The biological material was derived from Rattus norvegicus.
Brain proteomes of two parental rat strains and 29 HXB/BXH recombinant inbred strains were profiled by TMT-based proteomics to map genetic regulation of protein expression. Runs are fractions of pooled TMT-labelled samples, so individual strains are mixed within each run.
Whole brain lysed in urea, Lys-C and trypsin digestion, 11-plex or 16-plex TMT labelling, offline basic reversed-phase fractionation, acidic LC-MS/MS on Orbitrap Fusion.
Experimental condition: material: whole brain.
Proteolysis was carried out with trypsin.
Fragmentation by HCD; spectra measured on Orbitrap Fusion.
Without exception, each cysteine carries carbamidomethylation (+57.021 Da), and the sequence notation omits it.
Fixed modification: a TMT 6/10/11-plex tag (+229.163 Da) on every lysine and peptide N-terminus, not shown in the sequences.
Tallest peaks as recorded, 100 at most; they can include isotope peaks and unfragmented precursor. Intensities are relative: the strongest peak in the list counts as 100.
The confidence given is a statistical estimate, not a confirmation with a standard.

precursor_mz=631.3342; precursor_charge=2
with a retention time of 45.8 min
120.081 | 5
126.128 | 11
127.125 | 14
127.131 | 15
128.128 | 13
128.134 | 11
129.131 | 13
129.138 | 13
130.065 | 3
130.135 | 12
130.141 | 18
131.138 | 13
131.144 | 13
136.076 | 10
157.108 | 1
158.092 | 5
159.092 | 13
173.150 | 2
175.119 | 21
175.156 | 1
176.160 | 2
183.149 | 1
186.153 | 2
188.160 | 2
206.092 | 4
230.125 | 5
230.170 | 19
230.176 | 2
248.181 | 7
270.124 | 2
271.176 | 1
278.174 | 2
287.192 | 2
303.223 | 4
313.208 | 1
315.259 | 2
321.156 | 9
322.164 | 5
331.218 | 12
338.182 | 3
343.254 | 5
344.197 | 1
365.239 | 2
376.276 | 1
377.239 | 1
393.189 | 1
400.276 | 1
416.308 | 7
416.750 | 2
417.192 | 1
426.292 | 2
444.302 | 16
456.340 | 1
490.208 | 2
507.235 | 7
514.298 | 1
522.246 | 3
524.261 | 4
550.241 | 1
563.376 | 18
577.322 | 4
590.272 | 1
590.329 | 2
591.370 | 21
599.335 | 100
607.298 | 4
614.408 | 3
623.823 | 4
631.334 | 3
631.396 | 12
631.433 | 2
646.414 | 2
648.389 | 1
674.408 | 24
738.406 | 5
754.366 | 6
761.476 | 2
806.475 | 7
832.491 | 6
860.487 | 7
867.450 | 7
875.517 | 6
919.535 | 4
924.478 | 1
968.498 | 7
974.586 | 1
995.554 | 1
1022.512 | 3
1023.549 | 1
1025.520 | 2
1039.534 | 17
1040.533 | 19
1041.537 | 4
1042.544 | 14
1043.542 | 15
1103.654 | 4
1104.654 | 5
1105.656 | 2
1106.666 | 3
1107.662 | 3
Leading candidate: TIFM[Oxidation]WYR [99%]
Elemental formula: C58[13C]4H89N12[15N]O13S
Calculated monoisotopic mass: 1260.6528 Da
Backbone bonds with an ion: 6 of 6
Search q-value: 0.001
Protein: 4-aminobutyrate aminotransferase, mitochondrial (Abat, P50554)
Position in protein: 174-180
Species: Rattus norvegicus
Neutral mass: 1260.654 Da
Residues whose order the peaks leave open: none
Fragment annotation: imm(F) (120.081); reporter (126.128); reporter (127.125); reporter (127.131); reporter (128.128); reporter (128.134); reporter (129.131); reporter (129.138); reporter (130.135); reporter (130.141); reporter (131.138); reporter (131.144); imm(Y) (136.076); y1-H2O (157.108); y1-NH3 (158.092); imm(W) (159.092); y1 (175.119); cleaved tag (230.170); a1 (303.223); y2-NH3 (321.156); b1 (331.218); y2 (338.182); a2 (416.308); b2-H2O (426.292); b2 (444.302); y3-NH3 (507.235); y3 (524.261); a3 (563.376); b3 (591.370); precursor-CH4SO^2+ (599.335); y4-CH4SO (607.298); precursor^2+ (631.334); b4-CH4SO (674.408); b4 (738.406); y5-CH4SO (754.366); b5-CH4SO (860.487); y6-CH4SO (867.450); b5 (924.478); b6-CH4SO (1023.549)